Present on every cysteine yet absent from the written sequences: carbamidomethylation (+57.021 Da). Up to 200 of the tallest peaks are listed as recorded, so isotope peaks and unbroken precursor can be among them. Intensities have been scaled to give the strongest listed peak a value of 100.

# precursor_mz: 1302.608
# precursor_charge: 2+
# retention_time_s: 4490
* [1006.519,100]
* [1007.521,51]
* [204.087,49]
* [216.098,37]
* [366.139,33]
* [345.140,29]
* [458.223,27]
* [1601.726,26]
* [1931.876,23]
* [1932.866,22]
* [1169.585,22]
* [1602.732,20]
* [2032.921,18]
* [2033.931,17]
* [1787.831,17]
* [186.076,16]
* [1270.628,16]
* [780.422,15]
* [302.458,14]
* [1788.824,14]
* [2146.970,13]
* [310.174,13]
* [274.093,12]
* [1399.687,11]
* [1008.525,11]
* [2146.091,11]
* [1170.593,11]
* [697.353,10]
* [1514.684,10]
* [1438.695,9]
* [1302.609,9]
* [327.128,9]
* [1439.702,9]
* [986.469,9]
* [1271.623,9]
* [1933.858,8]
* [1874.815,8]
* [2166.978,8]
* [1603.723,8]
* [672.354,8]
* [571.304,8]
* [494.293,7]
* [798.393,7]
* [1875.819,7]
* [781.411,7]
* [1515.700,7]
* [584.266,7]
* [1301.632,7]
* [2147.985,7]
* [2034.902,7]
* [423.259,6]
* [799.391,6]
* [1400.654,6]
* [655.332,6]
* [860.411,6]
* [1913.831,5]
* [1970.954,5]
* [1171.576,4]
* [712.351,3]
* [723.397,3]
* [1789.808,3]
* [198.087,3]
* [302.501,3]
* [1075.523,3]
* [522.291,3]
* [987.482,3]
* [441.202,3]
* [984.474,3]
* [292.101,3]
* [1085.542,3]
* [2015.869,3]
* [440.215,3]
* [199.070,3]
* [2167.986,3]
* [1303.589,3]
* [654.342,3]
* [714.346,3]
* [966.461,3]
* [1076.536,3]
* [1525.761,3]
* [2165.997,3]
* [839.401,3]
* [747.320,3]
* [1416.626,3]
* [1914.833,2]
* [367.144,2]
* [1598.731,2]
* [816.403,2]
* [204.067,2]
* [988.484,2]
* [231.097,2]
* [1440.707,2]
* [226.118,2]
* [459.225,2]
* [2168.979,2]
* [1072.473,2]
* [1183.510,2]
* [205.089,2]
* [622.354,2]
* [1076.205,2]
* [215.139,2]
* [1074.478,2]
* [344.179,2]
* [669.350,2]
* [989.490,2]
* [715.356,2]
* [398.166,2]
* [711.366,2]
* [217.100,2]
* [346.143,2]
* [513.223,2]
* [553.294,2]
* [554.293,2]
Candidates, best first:
* NTEILTGSWSDQ(deam)TYPEGTQAIYK at M+1 (prob. 90%)
Formula: C115H171N27O42; Backbone bonds with an ion: 19 of 22; Protein match: Complement factor H (CFH, P08603); Protein positions: 29-51; Measured neutral mass: 2603.201 Da (M+1 peak); Residues whose order the peaks leave open: N1-T2, P15-E16, Y22-K23
Explained peaks:
y_2 310.174
y_3 423.259
y_4 494.293
y_5 622.354
y_6 723.397
y_7 780.422
y_9 1006.519
y_10 1169.585
y_11 1270.628
y_12 1399.687
y_13 1514.684
y_14 1601.726
y_15 1787.831
y_16 1874.815
y_17 1931.876
y_18 2032.921
b_2 216.098
b_3 345.140
b_4 458.223
b_5 571.304
b_6 672.354
b_8 816.403
y_17-H2O 1913.831
y_18-NH3 2015.869
b_2-H2O 198.087
b_2-NH3 199.070
b_3-H2O 327.128
b_4-H2O 440.215
b_4-NH3 441.202
b_5-H2O 553.294
b_6-H2O 654.342
b_6-NH3 655.332
b_7-H2O 711.366
b_7-NH3 712.351
b_8-H2O 798.393
b_9-H2O 984.474
b_10-NH3 1072.473
b_13-H2O 1416.626
int LT 215.139
int TE 231.097
int TEI 344.179
int PEGTQA 584.266
b_2 M+1 217.100
b_3 M+1 346.143
b_4 M+1 459.225
b_5-H2O M+1 554.293
b_8-H2O M+1 799.391
y_9 M+1 1007.521
y_9 M+2 1008.525
y_10 M+1 1170.593
y_11 M+1 1271.623
y_13 M+1 1515.700
y_14 M+1 1602.732
y_14 M+2 1603.723
y_15 M+1 1788.824
y_16 M+1 1875.819
y_17-H2O M+1 1914.833
y_17 M+1 1932.866
y_17 M+2 1933.858
y_18 M+1 2033.931

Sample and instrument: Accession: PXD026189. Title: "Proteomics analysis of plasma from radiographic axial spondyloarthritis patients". The sample was prepared from Homo sapiens. Sample details: material: depleted plasma; time: baseline; treatment: none (pre-treatment); clinical group: axial spondyloarthritis, non-responder. Digestion of the proteins employed trypsin. For these measurements the instrument was Q Exactive HF.